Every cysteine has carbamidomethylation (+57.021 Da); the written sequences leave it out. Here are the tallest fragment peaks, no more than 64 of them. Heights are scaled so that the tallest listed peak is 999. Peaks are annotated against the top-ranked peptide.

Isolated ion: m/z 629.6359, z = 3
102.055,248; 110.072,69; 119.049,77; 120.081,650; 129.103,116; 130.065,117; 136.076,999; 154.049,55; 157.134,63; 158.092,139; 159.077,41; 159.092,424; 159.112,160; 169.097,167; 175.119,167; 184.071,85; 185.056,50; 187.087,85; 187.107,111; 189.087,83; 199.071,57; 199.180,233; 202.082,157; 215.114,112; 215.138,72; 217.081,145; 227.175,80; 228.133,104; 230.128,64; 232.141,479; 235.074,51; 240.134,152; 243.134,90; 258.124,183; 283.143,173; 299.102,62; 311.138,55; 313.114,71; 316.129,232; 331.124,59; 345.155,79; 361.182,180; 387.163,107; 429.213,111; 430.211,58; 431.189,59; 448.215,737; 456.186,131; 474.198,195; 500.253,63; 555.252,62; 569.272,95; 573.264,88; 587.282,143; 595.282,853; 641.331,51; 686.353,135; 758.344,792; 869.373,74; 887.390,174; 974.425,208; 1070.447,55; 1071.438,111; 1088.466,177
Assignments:
- y1, 175.12
- y2, 232.14
- y3, 361.18
- y4, 448.22
- y5, 595.28
- y6, 758.34
- y7, 887.39
- y8, 974.43
- y9, 1088.47
- b2, 187.11
- b5, 573.26
- b6, 686.35
- y1-NH3, 158.09
- y2-NH3, 215.11
- y4-H2O, 430.21
- y4-NH3, 431.19
- y7-H2O, 869.37
- y9-H2O, 1070.45
- y9-NH3, 1071.44
- b2-H2O, 169.10
- b3-H2O, 240.13
- b5-H2O, 555.25
- a2, 159.11
- internal SA, 159.08
- internal NS-H2O, 184.07
- internal SE-CO, 189.09
- internal SE-H2O, 199.07
- internal LI-CO, 199.18
- internal NS, 202.08
- internal EL-CO, 215.14
- internal SE, 217.08
- internal LI, 227.18
- internal IN, 228.13
- internal AW-CO, 230.13
- internal EL, 243.13
- internal AW, 258.12
- internal YF-CO, 283.14
- internal YF, 311.14
- internal NSE-H2O, 313.11
- internal WE, 316.13
- internal NSE, 331.12
- internal SAW, 345.16
- internal AWE, 387.16
- internal WEL, 429.21
- internal SAWE, 474.20
- internal AWEL, 500.25
- imm. E, 102.06
- imm. F, 120.08
- imm. Y, 136.08
- imm. W, 159.09
Potential peptides: {"VSAWELINSEYFSEGR": 0.99}
Mods: none
Monoisotopic mass: 1885.8846 Da
Share of listed intensity explained: 90%
Backbone bonds with an ion: 12 of 15
Organism: Homo sapiens
Measured neutral mass: 1885.886 Da
Stretches of unproven order: V1-S2, A3-E5

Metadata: The biological material was derived from Homo sapiens. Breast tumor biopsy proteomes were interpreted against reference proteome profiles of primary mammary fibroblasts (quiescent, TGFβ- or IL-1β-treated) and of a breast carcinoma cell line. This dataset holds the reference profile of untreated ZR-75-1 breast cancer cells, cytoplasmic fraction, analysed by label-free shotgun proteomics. Proteolytic enzyme: trypsin. The experiment used HCD for fragmentation.